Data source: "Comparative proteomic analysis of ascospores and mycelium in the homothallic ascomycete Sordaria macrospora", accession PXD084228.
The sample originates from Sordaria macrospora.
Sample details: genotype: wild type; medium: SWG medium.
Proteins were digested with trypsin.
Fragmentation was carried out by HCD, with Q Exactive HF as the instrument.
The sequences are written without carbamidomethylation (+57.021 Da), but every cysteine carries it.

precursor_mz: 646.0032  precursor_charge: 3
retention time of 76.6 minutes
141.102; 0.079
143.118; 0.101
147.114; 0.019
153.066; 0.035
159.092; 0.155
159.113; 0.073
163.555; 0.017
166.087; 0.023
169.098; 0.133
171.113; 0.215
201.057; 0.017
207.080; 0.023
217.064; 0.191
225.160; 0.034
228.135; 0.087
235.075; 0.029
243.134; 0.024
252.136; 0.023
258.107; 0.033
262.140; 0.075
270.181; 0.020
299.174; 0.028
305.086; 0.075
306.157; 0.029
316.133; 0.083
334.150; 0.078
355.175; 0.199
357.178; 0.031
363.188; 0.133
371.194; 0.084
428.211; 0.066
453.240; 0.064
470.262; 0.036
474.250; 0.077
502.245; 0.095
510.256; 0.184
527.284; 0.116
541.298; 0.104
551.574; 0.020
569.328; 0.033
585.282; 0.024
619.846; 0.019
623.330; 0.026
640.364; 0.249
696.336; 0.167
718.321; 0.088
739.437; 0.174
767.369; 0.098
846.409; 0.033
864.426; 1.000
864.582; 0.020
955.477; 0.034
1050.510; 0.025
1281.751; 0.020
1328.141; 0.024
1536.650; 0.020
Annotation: 147.114 = y(1) | 262.140 = y(2) | 363.188 = y(3) | 510.256 = y(4) | 696.336 = y(5) | 767.369 = y(6) | 864.426 = y(7) | 171.113 = b(2) | 270.181 = b(3) | 527.284 = b(5) | 640.364 = b(6) | 739.437 = b(7) | 846.409 = y(7)-H2O | 143.118 = a(2) | 141.102 = PA-CO internal | 169.098 = PA internal | 207.080 = M(ox)S-CO internal | 217.064 = M(ox)S-H2O internal | 228.135 = VQ internal | 235.075 = M(ox)S internal | 243.134 = EL internal | 258.107 = QE internal | 299.174 = AVQ internal | 355.175 = PAW internal | 357.178 = VQE internal | 371.194 = QEL internal | 428.211 = AVQE internal | 470.262 = VQEL internal | 502.245 = PAWF internal | 718.321 = PAWFTD internal | 159.092 = W immonium
Best match: VAVQELVM(ox)SVPAWFTDK - 0.99
Molecular formula: C89H138N20O26S | Monoisotopic mass: 1934.9812 Da | Mass error: +3.4 ppm | Explained intensity: 80% | Bonds covered: 12 of 16 | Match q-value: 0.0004 | Protein match: Heat shock protein Hsp88 (SMACR_01721, A0A8S8ZYJ1) | Residues: 134-150 | Organism: Sordaria macrospora | Observed mass: 1934.988 Da | Residues whose order the peaks leave open: V1-A2, Q4-E5, M8-V10